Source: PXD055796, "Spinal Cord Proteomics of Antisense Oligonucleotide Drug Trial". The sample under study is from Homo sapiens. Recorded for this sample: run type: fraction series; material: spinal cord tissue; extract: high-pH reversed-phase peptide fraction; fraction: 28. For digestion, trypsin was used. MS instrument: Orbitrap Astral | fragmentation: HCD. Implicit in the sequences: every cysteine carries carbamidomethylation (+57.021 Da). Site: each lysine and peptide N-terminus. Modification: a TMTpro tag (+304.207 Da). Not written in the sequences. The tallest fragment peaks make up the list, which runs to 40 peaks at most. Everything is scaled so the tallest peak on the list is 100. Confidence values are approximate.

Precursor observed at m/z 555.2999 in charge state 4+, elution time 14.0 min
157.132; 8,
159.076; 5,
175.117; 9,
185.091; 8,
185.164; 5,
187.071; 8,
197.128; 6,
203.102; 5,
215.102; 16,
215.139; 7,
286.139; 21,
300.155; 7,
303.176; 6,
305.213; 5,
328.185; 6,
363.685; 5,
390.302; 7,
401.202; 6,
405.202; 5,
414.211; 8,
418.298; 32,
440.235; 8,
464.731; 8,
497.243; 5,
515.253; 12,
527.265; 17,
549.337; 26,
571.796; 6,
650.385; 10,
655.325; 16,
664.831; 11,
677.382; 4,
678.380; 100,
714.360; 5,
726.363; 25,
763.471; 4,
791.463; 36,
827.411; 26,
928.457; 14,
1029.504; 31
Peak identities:
- int(DA-CO), 159.076
- y1, 175.117
- int(TT-H2O), 185.091
- int(DA), 187.071
- int(IT-H2O), 197.128
- int(TT), 203.102
- int(VD), 215.102
- int(IT), 215.139
- int(VDA), 286.139
- int(DAI), 300.155
- y2, 303.176
- tag ion, 305.213
- int(IVD), 328.185
- y6(2+), 363.685
- a1, 390.302
- int(DAIT), 401.202
- y7-H2O(2+), 405.202
- y7(2+), 414.211
- b1, 418.298
- y3, 440.235
- y8(2+), 464.731
- y9(2+), 515.253
- y4, 527.265
- b2, 549.337
- y10(2+), 571.796
- a3, 650.385
- y5, 655.325
- y12(2+), 664.831
- b3, 678.380
- y13(2+), 714.360
- y6, 726.363
- a4, 763.471
- b4, 791.463
- y7, 827.411
- y8, 928.457
- y9, 1029.504
Hits:
- IMEIVDAITTTAQSHQR (confidence 99%)
Formula: C88[13C]7H161N25[15N]2O31S
Backbone bonds with an ion: 15 of 16
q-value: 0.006
From protein: ATP-dependent 6-phosphofructokinase, muscle type (PFKM, P08237)
Order not fixed by the main ion series: D6-A7